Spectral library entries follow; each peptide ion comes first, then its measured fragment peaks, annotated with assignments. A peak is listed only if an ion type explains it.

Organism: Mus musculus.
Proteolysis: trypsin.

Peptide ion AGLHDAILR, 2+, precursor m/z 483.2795
110.072 [100] <H immonium>
158.092 [7] <y(1)-NH3>
175.119 [31] <y(1)>
271.176 [5] <y(2)-NH3>
288.202 [4] <y(2)>
308.172 [6] <int GLH>
351.213 [7] <a(4)>
362.708 [61] <y(6)(2+)>
379.209 [5] <b(4)>
401.286 [4] <y(3)>
419.249 [7] <y(7)(2+)>
447.761 [9] <y(8)(2+)>
472.324 [23] <y(4)>
587.351 [43] <y(5)>
724.409 [22] <y(6)>
Certainty: confident